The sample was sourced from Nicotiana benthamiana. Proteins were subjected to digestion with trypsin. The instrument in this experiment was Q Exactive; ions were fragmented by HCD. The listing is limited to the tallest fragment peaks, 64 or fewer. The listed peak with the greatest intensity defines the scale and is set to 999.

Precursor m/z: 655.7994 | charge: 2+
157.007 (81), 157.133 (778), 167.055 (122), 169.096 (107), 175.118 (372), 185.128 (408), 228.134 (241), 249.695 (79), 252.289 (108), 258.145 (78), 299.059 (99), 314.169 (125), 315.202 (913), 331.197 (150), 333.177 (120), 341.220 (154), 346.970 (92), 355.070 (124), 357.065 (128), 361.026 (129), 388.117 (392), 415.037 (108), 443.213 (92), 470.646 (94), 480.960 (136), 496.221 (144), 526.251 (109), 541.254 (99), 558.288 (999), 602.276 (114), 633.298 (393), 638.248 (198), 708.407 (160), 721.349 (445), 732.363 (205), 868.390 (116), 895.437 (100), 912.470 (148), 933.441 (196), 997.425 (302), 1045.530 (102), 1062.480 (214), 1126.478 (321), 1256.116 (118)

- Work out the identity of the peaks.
  y3 +GEK 333.177 | y5 +PQ 558.288 | y6 +Y 721.349 | y7 +M(ox) 868.390 | y8 +E 997.425 | y9 +E 1126.478 | b2 +AL 185.128 | b3 +E 314.169 | b4 +E 443.213 | y2-H2O 258.145 | y5-NH3 541.254 | b5-CH4SO 526.251 | a2 157.133

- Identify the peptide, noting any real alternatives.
  #1 ALEEM(ox)YPQGEK: 99%

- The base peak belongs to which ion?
  For m/z 558.288, the assignment is y5: the last 5 residues (PQGEK), charge 1+.

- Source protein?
  LIMR family protein At5g01460 (LOC104243354, A0A1U7Y4E8, Nicotiana sylvestris), residues 305 to 315; the same sequence is also encoded elsewhere (other genes: 1).